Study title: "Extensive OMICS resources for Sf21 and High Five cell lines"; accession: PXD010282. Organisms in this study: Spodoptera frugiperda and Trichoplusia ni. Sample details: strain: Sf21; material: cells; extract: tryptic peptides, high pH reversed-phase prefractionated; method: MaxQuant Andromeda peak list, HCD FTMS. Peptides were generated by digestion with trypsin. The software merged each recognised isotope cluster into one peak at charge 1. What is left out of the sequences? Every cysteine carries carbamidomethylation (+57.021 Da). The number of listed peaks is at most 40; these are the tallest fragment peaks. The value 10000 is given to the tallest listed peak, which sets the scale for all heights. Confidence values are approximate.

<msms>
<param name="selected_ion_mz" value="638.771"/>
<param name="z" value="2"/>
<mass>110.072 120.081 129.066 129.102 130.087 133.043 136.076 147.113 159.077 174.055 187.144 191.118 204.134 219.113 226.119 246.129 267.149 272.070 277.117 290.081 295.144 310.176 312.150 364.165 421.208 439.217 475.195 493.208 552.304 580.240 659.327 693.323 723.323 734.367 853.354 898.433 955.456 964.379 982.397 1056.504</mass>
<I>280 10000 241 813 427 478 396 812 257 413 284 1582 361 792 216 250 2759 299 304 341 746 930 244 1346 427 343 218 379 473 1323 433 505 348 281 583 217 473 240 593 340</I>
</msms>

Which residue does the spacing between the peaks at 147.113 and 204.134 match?
The match is glycine (G): gap 57.021, residue mass 57.021.

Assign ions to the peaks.
147.11 y(1), 204.13 y(2), 364.17 y(3), 493.21 y(4), 580.24 y(5), 693.32 y(6), 853.35 y(7), 982.40 y(8), 295.14 b(2), 129.10 y(1)-H2O, 130.09 y(1)-NH3, 475.20 y(4)-H2O, 964.38 y(8)-H2O, 267.15 a(2), 272.07 int EC-H2O, 277.12 int FE, 290.08 int EC, 120.08 immonium F, 133.04 immonium C(cam)

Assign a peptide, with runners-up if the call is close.
1. FFECISECGK [high]

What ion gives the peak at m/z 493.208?
The ion at m/z 493.208 is y(4), corresponding to the last 4 residues (ECGK), charge 1+.

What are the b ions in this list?
b2.